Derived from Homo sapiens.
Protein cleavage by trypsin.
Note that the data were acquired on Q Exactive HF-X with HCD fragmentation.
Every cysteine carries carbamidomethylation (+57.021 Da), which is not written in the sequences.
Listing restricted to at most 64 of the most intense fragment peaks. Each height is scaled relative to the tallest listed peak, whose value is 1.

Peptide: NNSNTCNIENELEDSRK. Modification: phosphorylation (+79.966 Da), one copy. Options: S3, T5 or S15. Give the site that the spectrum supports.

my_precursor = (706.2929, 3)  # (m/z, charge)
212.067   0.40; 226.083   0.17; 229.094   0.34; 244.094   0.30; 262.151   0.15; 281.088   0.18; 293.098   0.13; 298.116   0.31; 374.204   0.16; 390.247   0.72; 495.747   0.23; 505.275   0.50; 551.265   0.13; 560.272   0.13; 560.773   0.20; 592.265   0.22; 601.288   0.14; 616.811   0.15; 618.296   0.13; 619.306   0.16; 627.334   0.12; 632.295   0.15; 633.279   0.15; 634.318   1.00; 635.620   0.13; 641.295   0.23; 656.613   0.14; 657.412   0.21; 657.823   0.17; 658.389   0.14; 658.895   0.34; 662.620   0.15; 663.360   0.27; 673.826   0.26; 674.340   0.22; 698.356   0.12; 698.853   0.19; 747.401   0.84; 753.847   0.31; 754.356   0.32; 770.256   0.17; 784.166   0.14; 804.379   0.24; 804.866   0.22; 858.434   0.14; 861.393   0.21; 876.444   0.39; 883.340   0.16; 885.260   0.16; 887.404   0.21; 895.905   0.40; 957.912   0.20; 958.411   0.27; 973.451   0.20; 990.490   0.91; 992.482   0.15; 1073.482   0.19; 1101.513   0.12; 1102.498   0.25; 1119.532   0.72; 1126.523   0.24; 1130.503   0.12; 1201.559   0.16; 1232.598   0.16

The modified site is S3, giving NNS[+79.9663]NTCNIENELEDSRK. y(13)++ at 804.379 and y(14)++ at 861.393: consistent with S3, not with T5. S3 accounts for y(5) at 634.318, y(6) at 747.401 and y(8) at 990.490, which S15 cannot do.

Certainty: confident, 98%
Annotated peaks:
mz,ion
390.247,y(3)
505.275,y(4)
634.318,y(5)
747.401,y(6)
374.204,y(6)++
876.444,y(7)
990.490,y(8)
495.747,y(8)++
1119.532,y(9)
560.272,y(9)++
616.811,y(10)++
673.826,y(11)++
753.847,y(12)++
804.379,y(13)++
861.393,y(14)++
229.094,b(2)
885.260,b(7)
858.434,y(7)-H2O
973.451,y(8)-NH3
1101.513,y(9)-H2O
1102.498,y(9)-NH3
551.265,y(9)-H2O++
895.905,y(15)-H3PO4++
212.067,b(2)-NH3
298.116,b(3)-H3PO4
226.083,int. EN-H2O
244.094,int. EN
754.356,y(12)++ 13C